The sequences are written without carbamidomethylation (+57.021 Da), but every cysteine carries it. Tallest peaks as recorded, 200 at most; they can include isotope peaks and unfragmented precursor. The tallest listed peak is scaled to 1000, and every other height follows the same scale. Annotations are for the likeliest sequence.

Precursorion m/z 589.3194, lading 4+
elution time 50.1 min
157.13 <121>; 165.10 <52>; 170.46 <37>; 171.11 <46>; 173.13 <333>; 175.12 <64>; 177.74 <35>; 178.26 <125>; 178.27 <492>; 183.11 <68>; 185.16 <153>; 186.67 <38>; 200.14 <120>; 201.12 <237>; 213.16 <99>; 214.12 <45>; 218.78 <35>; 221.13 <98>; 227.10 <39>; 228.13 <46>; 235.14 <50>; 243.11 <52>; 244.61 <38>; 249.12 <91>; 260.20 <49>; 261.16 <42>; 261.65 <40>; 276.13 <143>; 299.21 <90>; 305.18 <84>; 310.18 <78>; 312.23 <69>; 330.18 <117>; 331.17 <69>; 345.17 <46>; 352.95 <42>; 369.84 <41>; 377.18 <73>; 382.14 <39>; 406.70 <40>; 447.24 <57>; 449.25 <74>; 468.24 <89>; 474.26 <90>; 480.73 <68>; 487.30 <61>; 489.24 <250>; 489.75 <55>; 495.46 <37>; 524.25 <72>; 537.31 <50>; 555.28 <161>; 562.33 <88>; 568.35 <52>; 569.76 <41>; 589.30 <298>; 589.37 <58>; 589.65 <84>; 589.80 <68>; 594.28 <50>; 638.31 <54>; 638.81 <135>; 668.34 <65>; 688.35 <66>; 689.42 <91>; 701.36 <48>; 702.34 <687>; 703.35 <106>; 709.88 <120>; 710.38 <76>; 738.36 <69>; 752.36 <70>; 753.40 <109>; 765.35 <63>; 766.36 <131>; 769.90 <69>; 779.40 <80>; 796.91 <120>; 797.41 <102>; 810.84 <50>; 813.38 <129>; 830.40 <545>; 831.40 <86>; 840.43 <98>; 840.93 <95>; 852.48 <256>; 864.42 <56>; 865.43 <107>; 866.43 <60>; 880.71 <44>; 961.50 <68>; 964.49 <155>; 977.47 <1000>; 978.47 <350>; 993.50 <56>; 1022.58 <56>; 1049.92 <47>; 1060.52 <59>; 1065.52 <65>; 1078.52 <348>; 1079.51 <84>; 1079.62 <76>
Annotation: 261.16: y2 | 447.24: y3 | 738.36: y5 | 709.88: y11++ | 753.40: y12++ | 796.91: y13++ | 840.43: y14++ | 449.25: b4 | 562.33: b5 | 701.36: y11-NH3++ | 171.11: a2 | 710.38: y11++ M+1 | 797.41: y13++ M+1 | 840.93: y14++ M+1
Candidates, best first:
1) TPHLILSSSSQRPVIYQWNK - strong, 90%
Mods: none
Molecular formula: C107H168N30O30
Monoisotopic mass: 2353.2543 Da
Precursor mass error: -2.4 ppm
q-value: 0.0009
Protein match: Leucine-rich glioma-inactivated protein 1 (LGI1, A0A2I3MHY1)
Position in protein: 396-415
Observed mass: 2353.248 Da
Another precursor seems to contribute: VTFQFSYGTK/2 at m/z 589.30, with 201.12: b2 | 305.18: y3 | 468.24: y4 | 555.28: y5 | 702.34: y6 | 830.40: y7 | 977.47: y8 | 1078.52: y9

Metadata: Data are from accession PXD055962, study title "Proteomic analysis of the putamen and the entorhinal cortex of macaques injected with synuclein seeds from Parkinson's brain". The sample: organism: Papio (baboon). Proteins were proteolysed with trypsin. Mass spectrometer Orbitrap Fusion Lumos, fragmentation HCD.